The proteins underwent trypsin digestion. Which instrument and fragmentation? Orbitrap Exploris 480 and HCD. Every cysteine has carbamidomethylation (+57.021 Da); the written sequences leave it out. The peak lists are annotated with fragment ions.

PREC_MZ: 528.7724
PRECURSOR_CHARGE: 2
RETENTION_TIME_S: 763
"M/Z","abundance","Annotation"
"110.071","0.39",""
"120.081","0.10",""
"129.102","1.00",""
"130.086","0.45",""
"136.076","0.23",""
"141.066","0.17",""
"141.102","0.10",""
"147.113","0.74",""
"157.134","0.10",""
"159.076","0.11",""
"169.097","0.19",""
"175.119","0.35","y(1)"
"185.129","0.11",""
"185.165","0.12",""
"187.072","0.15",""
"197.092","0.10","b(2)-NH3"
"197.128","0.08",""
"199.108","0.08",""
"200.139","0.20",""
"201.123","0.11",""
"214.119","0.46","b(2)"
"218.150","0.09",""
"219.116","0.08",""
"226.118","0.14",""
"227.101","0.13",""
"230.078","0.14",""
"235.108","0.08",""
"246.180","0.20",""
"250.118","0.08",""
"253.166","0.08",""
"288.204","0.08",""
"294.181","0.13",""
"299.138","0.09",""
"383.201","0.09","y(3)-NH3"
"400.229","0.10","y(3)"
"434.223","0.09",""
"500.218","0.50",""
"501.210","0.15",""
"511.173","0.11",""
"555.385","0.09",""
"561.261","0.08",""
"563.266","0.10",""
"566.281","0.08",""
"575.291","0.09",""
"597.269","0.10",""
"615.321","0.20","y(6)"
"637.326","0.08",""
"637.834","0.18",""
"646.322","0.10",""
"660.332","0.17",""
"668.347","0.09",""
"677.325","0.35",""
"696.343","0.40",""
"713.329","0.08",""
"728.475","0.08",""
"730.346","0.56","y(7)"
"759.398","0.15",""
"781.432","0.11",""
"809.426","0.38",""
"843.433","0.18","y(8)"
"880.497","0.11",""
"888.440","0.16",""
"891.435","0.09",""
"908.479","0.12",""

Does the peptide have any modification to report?
Yes, it is modified: deamidation on N4.

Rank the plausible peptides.
VNIN[+0.9840]GGTPQR (prob. 99%)

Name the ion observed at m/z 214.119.
That peak, m/z 214.119, is b(2): the first 2 residues (VN), charge 1+.

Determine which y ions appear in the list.
y1, y3, y6, y7 and y8.

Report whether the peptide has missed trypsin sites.
Missed cleavages: none.

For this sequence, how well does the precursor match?
From the calculated m/z, 528.7753, an error of -5.4 ppm follows.